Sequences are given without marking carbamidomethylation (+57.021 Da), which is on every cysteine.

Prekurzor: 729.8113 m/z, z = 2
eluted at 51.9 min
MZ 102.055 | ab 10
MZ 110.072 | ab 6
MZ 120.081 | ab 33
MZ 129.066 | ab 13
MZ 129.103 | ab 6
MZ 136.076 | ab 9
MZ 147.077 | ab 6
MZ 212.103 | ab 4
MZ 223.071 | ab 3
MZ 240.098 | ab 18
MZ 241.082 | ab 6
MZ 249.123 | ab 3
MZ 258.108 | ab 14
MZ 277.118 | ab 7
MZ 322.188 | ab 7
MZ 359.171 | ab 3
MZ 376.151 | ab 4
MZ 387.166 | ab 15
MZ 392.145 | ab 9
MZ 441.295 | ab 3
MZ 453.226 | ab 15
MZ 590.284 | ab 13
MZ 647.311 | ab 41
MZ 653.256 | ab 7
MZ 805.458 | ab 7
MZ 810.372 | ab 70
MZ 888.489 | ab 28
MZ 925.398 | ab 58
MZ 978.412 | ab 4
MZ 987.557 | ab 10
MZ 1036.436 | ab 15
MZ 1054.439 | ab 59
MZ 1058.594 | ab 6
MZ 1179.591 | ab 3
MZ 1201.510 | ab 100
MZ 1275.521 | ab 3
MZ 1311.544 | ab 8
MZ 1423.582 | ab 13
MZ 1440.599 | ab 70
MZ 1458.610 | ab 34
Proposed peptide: EQFEDYGHMRF
Est. probability: 99%
Mods: none
Calculated mass: 1457.6034 Da
Precursor mass error: +3.2 ppm
Matched intensity: 73%
Order not shown by the fragments: E1-Q2, R10-F11
Identified fragments: y9 at 1201.510; y6 at 810.372; y8 at 1054.439; y7 at 925.398; y5 at 647.311; precursor at 1458.610; F immonium at 120.081; b2-H2O at 240.098; y8-H2O at 1036.436; y3 at 453.226; b3-H2O at 387.166; b2 at 258.108; y4 at 590.284; a1 at 102.055; Y immonium at 136.076; internal FED at 392.145; internal FE at 277.118; y2 at 322.188; H immonium at 110.072; b2-NH3 at 241.082; b10-H2O at 1275.521; internal FE-CO at 249.123

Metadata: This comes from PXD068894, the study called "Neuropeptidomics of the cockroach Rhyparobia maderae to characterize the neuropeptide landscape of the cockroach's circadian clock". Pooled tissues extracted in 50% methanol/1% formic acid, sonicated, centrifuged, methanol removed, desalted on C18 StageTips; EASY nanoLC 1000 coupled to Q Exactive Plus, data-dependent MS/MS, PEAKS identification. Recorded for this sample: organism: Rhyparobia maderae; material: brain and retrocerebral complex; health: healthy adult male; extract: 50% methanol, 1% formic acid. Peptides were generated by digestion with trypsin. Data were collected on Q Exactive Plus.